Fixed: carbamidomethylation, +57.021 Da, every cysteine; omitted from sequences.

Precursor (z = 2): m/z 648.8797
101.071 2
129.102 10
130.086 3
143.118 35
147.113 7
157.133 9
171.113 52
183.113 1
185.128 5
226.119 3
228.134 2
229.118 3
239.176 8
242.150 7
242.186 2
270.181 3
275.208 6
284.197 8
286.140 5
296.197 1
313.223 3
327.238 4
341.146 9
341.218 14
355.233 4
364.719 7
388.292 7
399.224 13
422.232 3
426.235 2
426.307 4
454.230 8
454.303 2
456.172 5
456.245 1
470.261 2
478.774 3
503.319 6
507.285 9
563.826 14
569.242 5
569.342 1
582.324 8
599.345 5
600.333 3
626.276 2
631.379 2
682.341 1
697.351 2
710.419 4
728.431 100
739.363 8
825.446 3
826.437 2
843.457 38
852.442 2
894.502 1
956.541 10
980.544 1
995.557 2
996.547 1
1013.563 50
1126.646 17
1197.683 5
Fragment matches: 147.113 (y1) | 275.208 (y2) | 388.292 (y3) | 503.319 (y4) | 631.379 (y5) | 728.431 (y6) | 364.719 (y6^2+) | 843.457 (y7) | 422.232 (y7^2+) | 956.541 (y8) | 478.774 (y8^2+) | 1013.563 (y9) | 507.285 (y9^2+) | 1126.646 (y10) | 563.826 (y10^2+) | 1197.683 (y11) | 599.345 (y11^2+) | 171.113 (b2) | 284.197 (b3) | 341.218 (b4) | 454.303 (b5) | 129.102 (y1-H2O) | 130.086 (y1-NH3) | 710.419 (y6-H2O) | 825.446 (y7-H2O) | 826.437 (y7-NH3) | 470.261 (y8-NH3^2+) | 995.557 (y9-H2O) | 143.118 (a2) | 313.223 (a4) | 426.307 (a5) | 157.133 (int(AL-CO)) | 185.128 (int(AL)) | 226.119 (int(PQ)) | 229.118 (int(ID)) | 242.150 (int(ALG)) | 242.186 (int(LK)) | 286.140 (int(GID)) | 341.146 (int(DPQ)) | 355.233 (int(ALGI)) | 399.224 (int(LGID)) | 454.230 (int(IDPQ)) | 456.172 (int(DPQD)) | 582.324 (int(PQDLK)) | 101.071 (Q immonium)
Assignment: VALGIDPQDLKK
Confidence: firm
Other possibilities: nothing close
Modifications: none; Elemental formula: C58H101N15O18; Monoisotopic mass: 1295.7449 Da; Error: -0.0 ppm; Share of listed intensity explained: 91%; Cleavages seen: 11 of 11; Protein match: Cell division control protein 53 (CDC53, Q12018); Residues: 203-214; Organism: Saccharomyces cerevisiae; Stretches of unproven order: none

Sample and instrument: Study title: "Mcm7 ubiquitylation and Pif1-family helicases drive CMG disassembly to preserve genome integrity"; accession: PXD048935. The specimen is from Saccharomyces cerevisiae. IgG bead immunoprecipitation from S-phase yeast extracts; SDS-PAGE on 4-12% Bis-Tris gels; each lane cut into 40 slices, trypsin digested (GeLC40); LC-MS/MS on Orbitrap Exploris 480; Scaffold analysis. The peptides come from proteins digested with trypsin. Data were collected on Orbitrap Exploris 480.